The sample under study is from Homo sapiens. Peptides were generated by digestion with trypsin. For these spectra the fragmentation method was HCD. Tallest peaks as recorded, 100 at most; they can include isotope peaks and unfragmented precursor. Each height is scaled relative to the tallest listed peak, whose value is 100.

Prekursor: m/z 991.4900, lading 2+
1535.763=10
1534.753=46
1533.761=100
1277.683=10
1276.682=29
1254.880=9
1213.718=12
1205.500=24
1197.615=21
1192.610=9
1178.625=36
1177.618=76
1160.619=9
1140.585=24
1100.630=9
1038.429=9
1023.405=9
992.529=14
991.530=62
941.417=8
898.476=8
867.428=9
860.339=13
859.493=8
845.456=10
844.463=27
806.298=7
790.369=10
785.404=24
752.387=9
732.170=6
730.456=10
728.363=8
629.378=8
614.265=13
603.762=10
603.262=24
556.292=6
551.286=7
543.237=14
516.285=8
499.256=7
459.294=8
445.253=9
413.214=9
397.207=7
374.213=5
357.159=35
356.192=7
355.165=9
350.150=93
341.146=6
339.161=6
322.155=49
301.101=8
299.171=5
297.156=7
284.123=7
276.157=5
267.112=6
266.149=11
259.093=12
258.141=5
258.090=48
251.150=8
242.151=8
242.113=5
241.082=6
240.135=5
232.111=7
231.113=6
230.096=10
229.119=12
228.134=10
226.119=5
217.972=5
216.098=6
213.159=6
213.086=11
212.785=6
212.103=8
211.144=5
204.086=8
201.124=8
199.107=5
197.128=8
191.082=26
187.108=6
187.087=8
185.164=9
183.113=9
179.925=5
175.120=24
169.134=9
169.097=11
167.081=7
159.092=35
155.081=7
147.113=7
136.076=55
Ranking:
- YWVPC[Carbamidomethyl]VWFTNLAAQAR [confident, 99%]
Calculated mass: 1980.9669 Da
Precursor error: -0.7 ppm
Intensity explained: 45%
Protein: Bestrophin-4 (BEST4, Q8NFU0)
Position in protein: 181-196
Marked peaks:
y13 1533.761
b2 350.150
y10 1177.618
Y immonium 136.076
a2 322.155
y13 isotope 1534.753
y10 isotope 1178.625
internal VPC[Carbamidomethyl] 357.159
W immonium 159.092
y11 1276.682
y8 844.463
y1 175.120
internal WVPC[Carbamidomethyl] 543.237
y13 2nd isotope 1535.763
y11 isotope 1277.683
y4 445.253
y6 629.378
y5 516.285
y5-17 499.256
y3 374.213
internal NLA 299.171